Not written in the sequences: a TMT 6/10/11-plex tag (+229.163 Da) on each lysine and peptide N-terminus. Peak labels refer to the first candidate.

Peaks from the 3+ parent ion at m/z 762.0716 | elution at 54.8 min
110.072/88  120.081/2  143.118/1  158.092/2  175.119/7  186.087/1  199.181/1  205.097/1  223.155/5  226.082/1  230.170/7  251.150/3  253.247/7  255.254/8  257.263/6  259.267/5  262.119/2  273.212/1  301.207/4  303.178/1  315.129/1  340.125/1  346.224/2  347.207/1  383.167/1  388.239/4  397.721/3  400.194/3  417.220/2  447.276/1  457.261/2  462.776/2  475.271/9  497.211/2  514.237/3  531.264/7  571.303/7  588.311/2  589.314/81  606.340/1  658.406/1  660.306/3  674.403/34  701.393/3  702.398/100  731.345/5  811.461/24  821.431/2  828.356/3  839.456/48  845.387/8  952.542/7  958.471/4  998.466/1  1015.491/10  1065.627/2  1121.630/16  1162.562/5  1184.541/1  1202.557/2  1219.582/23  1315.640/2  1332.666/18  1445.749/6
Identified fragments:
175.119,y1
303.178,y2
417.220,y3
531.264,y4
660.306,y5
731.345,y6
845.387,y7
958.471,y8
1015.491,y9
1162.562,y10
1219.582,y11
1332.666,y12
1445.749,y13
301.207,b1
388.239,b2
475.271,b3
589.314,b4
702.398,b5
839.456,b6
952.542,b7
1065.627,b8
158.092,y1-NH3
400.194,y3-NH3
514.237,y4-NH3
828.356,y7-NH3
998.466,y9-NH3
1202.557,y11-NH3
1315.640,y12-NH3
457.261,b3-H2O
571.303,b4-H2O
273.212,a1
447.276,a3
674.403,a5
811.461,a6
186.087,NA internal
205.097,GF internal
223.155,LH-CO internal
251.150,LH internal
262.119,GFG internal
315.129,NAE internal
110.072,imm. H
120.081,imm. F
230.170,cleaved tag
Candidate peptides: {"ASSNLHLLGFGINAENNQR": "99%"}
Mods: only the fixed ones | Calculated monoisotopic mass: 2283.1923 Da | Precursor error: +0.3 ppm | Bonds covered: 18 of 18 | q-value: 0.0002 | Residues whose order the peaks leave open: none

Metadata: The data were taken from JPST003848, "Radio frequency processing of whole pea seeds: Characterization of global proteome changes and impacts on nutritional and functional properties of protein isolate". Source organism: Lathyrus oleraceus subsp. oleraceus. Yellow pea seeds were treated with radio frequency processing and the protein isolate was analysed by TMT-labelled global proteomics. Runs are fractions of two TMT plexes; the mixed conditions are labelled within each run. Sample details: material: seed protein isolate. Digested with trypsin. Measured on Q Exactive.